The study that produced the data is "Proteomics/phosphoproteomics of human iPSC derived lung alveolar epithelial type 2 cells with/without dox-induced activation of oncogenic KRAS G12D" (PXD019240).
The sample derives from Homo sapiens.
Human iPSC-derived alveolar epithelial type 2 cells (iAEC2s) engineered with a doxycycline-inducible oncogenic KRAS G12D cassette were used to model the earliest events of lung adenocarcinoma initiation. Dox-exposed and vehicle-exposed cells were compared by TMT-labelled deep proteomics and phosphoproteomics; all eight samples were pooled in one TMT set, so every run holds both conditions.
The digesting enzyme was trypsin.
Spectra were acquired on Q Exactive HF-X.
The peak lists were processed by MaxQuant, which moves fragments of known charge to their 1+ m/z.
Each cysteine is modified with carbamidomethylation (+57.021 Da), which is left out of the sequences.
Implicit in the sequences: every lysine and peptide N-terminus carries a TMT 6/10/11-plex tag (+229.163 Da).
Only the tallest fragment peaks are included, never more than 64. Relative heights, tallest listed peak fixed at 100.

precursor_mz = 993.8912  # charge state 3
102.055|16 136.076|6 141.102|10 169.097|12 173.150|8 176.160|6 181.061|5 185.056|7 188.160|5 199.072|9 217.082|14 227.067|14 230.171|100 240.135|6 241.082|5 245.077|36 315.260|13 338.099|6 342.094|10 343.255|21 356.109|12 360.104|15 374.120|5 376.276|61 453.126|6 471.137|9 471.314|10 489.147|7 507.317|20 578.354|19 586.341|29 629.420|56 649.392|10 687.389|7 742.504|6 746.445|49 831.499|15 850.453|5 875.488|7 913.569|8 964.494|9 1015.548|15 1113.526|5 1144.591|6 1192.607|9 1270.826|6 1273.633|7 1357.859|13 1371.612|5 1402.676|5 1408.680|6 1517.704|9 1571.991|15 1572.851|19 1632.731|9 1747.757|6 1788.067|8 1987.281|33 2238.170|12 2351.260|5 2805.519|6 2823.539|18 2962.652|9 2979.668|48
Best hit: LQDTYNLDTDTISKGNLPGVK [high, 99%]
Formula: C123[13C]12H222N29[15N]3O42 | Bond coverage: 14 of 20 | Residues the ladder does not order: L7-D8, T9-D10, T11-I12, G15-N16, P18-V20
Fragment matches: {"376.276": "y1", "629.420": "y4", "742.504": "y5", "913.569": "y7", "1270.826": "y8", "1357.859": "y9", "1571.991": "y11", "1788.067": "y13", "343.255": "b1", "471.314": "b2", "586.341": "b3", "687.389": "b4", "850.453": "b5", "964.494": "b6", "1192.607": "b8", "1408.680": "b10", "2238.170": "b16", "2351.260": "b17", "315.260": "a1", "2979.668": "precursor", "136.076": "immonium Y", "230.171": "cleaved tag"}